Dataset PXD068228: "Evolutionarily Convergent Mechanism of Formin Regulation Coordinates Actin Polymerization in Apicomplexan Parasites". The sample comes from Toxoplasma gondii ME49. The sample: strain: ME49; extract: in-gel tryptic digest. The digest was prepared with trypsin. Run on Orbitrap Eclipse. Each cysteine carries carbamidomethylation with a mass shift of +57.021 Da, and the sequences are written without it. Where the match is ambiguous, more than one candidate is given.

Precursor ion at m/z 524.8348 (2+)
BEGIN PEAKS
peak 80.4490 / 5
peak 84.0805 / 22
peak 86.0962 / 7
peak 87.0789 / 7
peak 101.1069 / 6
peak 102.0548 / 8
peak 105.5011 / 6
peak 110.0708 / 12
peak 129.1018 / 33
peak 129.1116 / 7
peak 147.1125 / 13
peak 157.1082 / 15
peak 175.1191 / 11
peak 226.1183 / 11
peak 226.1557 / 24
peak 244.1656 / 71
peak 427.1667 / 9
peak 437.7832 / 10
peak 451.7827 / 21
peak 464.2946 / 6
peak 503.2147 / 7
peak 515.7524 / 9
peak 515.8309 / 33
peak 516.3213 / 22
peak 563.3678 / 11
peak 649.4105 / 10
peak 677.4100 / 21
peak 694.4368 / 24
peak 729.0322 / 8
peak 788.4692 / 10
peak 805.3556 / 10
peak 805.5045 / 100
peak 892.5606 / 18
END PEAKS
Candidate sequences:
- RPPLVNKPK (firm, 99%)
Modified residues: none
Theoretical neutral mass: 1047.6553 Da
Share of listed intensity explained: 73%
Source protein: Uncharacterized protein (TGME49_276890, A0A125YIQ5)
Position in protein: 93-101
Order not fixed by the main ion series: P2-L4
Annotated peaks:
84.0805,K-NH3 immonium
86.0962,L/I immonium
101.1069,K immonium
129.1018,y1-H2O
129.1116,a1
147.1125,y1
226.1557,y2-H2O
244.1656,y2
451.7827,b8(2+)
464.2946,b4
515.8309,p-H2O(2+)
516.3213,p-NH3(2+)
563.3678,b5
649.4105,a6
677.4100,b6
805.5045,b7
892.5606,y8